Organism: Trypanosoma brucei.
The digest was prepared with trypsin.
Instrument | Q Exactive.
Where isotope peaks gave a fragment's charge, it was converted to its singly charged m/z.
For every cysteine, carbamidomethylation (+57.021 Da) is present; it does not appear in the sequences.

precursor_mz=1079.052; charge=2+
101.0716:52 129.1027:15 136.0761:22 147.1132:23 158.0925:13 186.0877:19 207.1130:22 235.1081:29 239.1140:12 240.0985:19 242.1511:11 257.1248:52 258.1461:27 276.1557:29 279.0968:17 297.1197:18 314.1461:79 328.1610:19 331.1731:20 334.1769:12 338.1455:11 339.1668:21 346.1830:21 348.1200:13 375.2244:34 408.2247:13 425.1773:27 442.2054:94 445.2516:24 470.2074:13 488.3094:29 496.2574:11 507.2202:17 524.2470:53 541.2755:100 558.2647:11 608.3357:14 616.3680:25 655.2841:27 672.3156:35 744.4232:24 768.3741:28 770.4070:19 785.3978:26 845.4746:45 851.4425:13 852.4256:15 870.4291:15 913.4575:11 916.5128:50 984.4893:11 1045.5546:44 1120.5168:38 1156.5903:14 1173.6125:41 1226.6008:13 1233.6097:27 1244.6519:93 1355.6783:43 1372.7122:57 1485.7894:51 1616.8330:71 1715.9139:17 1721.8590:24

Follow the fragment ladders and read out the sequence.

The 2+ precursor ion, m/z 1079.052, has neutral mass 2156.089 Da.

With water plus a proton (19.018) as the starting point, the y ladder from the C-terminus reads:
y1 147.1132: +128.0954 = K
y2 276.1557: +129.0425 = E
y3 375.2244: +99.0687 = V
y4 488.3094: +113.0850 = L/I
y5 616.3680: +128.0586 = Q
y6 744.4232: +128.0552 = Q
y7 845.4746: +101.0514 = T
y8 916.5128: +71.0382 = A
y9 1045.5546: +129.0418 = E
y10 1173.6125: +128.0579 = Q
y11 1244.6519: +71.0394 = A
y12 1372.7122: +128.0603 = Q
y13 1485.7894: +113.0772 = L/I
y14 1616.8330: +131.0436 = M
y15 1715.9139: +99.0809 = V
From: last y ion; to: whole peptide (MH+); difference: 441.18 = a gap, left open

Reading from the N-terminal end, the b series starts at a proton (1.007):
b2 186.0877: +185.0804 = a gap that may be A + N, or G + Q (this step gives no order)
b3 314.1461: +128.0584 = Q
b4 442.2054: +128.0593 = Q
b5 541.2755: +99.0701 = V
b6 672.3156: +131.0401 = M
b7 785.3978: +113.0822 = L/I
b8 913.4575: +128.0597 = Q
b9 984.4893: +71.0318 = A

These singly charged ions give only part of the sequence: [gap 185.0804]QQVMLQAQEATQQLVEK. L = Leu or Ile.

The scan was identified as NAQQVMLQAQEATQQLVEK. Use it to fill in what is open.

NA accounts for the 185.0804 gap (calc. 185.080).
Its calculated mass is 2156.090 Da, and the precursor gives 2156.089.

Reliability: confident, 99%
Matched peaks: 541.2755 = b5, 442.2054 = b4, 1244.6519 = y11, 314.1461 = b3, 1616.8330 = y14, 1372.7122 = y12, 524.2470 = b5-NH3, 257.1248 = internal QQ, 101.0716 = Imm-Q, 1485.7894 = y13, 916.5128 = y8, 845.4746 = y7, 1045.5546 = y9, 1355.6783 = y12-NH3, 1173.6125 = y10, 672.3156 = b6, 375.2244 = y3, 488.3094 = y4, 276.1557 = y2, 768.3741 = b7-NH3, 258.1461 = y2-H2O, 425.1773 = b4-NH3, 655.2841 = b6-NH3, 785.3978 = b7, 616.3680 = y5, 744.4232 = y6, 147.1132 = y1, 186.0877 = b2, 328.1610 = internal AQQ, 297.1197 = b3-NH3, 1715.9139 = y15, 129.1027 = y1-H2O, 1156.5903 = y10-NH3, 158.0925 = a2, 913.4575 = b8, 242.1511 = internal LQ, 984.4893 = b9